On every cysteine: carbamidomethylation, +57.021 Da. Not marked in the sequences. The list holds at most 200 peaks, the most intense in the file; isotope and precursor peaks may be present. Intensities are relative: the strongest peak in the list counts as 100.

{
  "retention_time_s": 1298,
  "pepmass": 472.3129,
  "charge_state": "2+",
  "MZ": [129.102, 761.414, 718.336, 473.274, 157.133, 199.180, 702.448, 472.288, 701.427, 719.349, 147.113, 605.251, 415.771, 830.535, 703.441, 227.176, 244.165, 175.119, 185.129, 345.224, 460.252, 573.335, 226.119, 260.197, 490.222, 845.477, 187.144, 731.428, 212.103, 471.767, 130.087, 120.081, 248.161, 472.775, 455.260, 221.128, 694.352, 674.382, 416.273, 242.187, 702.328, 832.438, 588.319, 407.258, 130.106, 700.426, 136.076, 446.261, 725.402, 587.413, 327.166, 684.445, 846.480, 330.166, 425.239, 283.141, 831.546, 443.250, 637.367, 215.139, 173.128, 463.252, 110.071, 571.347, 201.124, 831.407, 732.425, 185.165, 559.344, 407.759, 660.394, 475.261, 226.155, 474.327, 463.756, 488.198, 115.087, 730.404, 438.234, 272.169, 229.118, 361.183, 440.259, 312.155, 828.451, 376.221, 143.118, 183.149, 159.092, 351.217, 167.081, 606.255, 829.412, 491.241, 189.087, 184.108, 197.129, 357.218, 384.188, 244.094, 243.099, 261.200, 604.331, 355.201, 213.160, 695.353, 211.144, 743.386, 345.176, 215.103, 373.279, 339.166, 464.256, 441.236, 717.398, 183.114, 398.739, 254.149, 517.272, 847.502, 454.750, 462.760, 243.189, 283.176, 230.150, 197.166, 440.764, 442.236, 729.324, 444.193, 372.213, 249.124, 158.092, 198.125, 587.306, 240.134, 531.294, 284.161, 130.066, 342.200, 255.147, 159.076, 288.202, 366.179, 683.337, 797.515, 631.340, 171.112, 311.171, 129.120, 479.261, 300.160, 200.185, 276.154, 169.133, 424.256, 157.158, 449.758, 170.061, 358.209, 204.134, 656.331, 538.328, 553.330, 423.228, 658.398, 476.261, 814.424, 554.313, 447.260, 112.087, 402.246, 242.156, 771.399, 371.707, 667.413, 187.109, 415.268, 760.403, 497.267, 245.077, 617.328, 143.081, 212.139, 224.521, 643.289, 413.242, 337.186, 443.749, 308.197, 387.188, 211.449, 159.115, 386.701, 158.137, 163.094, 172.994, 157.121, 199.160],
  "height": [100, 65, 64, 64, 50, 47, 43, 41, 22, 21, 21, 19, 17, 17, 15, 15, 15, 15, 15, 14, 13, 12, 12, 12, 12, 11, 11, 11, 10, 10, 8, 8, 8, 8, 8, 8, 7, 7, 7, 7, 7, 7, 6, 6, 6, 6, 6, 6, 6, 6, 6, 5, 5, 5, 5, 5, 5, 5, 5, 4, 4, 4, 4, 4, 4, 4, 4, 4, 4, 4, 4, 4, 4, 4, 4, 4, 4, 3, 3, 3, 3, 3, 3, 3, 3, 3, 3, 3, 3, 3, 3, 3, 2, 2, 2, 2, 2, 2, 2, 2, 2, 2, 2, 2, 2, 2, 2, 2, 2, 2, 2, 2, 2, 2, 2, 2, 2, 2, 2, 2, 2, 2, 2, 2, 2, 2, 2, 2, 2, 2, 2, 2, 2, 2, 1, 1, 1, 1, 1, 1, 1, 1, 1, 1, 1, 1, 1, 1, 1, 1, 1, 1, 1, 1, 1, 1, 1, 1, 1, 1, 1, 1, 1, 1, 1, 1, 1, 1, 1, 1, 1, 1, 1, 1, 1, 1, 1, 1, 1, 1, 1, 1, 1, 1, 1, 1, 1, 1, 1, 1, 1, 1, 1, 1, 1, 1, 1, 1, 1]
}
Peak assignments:
- 147.113: y(1) +K
- 260.197: y(2) +L
- 373.279: y(3) +I
- 474.327: y(4) +T
- 587.413: y(5) +I
- 702.448: y(6) +D
- 830.535: y(7) +K
- 415.771: y(7)^2
- 242.187: b(2) +IK
- 357.218: b(3) +D
- 571.347: b(5) +IT
- 797.515: b(7) +IL
- 129.102: y(1)-H2O
- 130.087: y(1)-NH3
- 407.258: y(7)-NH3^2
- 553.330: b(5)-H2O
- 554.313: b(5)-NH3
- 243.189: b(2) M+1
- 261.200: y(2) M+1
- 407.759: y(7)-NH3^2 M+1
- 416.273: y(7)^2 M+1
Proposed peptides:
1) IKDITILK (0.99)
Mods: none
Chemical formula: C44H82N10O12
Precursor error: -0.1 ppm
Share of listed intensity explained: 21%
Cleavages seen: 7 of 7
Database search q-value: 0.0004
Order not fixed by the main ion series: none

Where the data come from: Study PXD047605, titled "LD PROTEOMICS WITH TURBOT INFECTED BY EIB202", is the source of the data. The sample was taken from Scophthalmus maximus. Liver homogenised in sucrose buffer, lipid droplets purified by ultracentrifugation and washing, proteins extracted; 4D label-free LC-MS/MS on Q Exactive HF. The sample: material: liver lipid droplets; time: 48 hours post-injection; treatment: PBS injection (control). Enzyme used for proteolysis: trypsin. Precursors were fragmented using HCD; instrument: Q Exactive HF.